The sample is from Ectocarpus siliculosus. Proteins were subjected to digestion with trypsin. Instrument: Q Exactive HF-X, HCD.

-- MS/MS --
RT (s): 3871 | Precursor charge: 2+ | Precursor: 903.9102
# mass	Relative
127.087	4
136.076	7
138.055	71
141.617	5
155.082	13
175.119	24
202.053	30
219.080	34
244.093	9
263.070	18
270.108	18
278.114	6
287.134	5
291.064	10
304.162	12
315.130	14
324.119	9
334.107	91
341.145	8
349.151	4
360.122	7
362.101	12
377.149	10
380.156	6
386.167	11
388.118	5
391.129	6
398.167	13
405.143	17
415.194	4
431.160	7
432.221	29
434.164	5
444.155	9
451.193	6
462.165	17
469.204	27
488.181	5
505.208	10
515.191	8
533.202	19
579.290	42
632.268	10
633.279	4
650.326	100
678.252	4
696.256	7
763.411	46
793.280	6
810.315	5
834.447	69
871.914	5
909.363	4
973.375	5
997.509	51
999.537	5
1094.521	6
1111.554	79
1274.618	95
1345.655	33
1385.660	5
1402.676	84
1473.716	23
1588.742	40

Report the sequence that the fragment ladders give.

Precursor m/z = 903.9102, charge = 2+, neutral mass = 1805.806 Da.

y ions, from the C-terminus, starting at water plus a proton (19.018):
y1 175.119: +156.101 = R
y2 304.162: +129.043 = E
y3 432.221: +128.059 = Q
y4 579.290: +147.069 = F
y5 650.326: +71.036 = A
y6 763.411: +113.085 = L/I
y7 834.447: +71.036 = A
y8 997.509: +163.062 = Y
y9 1111.554: +114.045 = N
y10 1274.618: +163.064 = Y
y11 1345.655: +71.037 = A
y12 1402.676: +57.021 = G
y13 1473.716: +71.040 = A
y14 1588.742: +115.026 = D
Remaining mass between the last y ion and MH+: 218.07 = tentatively A + M(+15.99), or M + S, order unknown

Reading the b ions from the N-terminus, with a proton (1.007) as the start:
b2 219.080: +218.073 = tentatively A + M(+15.99), or M + S, order unknown
b3 334.107: +115.027 = D
b4 405.143: +71.036 = A
b5 462.165: +57.022 = G
b6 533.202: +71.037 = A
b8 810.315: +277.113 = tentatively N + Y, order unknown
b9 973.375: +163.060 = Y

So far the sequence reads (218.073 Da)DAGAYNYALAFQER, with masses in place of the unread parts. Leu and Ile weigh the same, so both are written L.

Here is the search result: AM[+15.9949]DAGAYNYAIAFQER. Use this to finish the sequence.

218.073 Da is AM[+15.9949], whose residues add up to 218.073.
Total: 1805.804 Da calculated, 1805.806 Da from the precursor.

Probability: 0.99
Fragment ions: 136.076 = imm Y, 155.082 = b2-64, 175.119 = y1, 219.080 = b2, 244.093 = internal DAG, 263.070 = internal M[+15.9949]D, 270.108 = b3-64, 278.114 = internal YN, 287.134 = y2-17, 304.162 = y2, 315.130 = internal DAGA, 334.107 = b3, 341.145 = b4-64, 349.151 = internal AYN, 377.149 = a4, 391.129 = internal M[+15.9949]DAG, 398.167 = b5-64, 405.143 = b4, 415.194 = y3-17, 432.221 = y3, 444.155 = b5-18, 462.165 = b5, 469.204 = b6-64, 505.208 = a6, 515.191 = b6-18, 533.202 = b6, 579.290 = y4, 632.268 = b7-64, 650.326 = y5, 678.252 = b7-18, 763.411 = y6, 793.280 = b8-17, 810.315 = b8, 834.447 = y7, 871.914 = parent-64(2+), 973.375 = b9, 997.509 = y8, 1094.521 = y9-17, 1111.554 = y9, 1274.618 = y10, 1345.655 = y11, 1385.660 = y12-17, 1402.676 = y12, 1473.716 = y13, 1588.742 = y14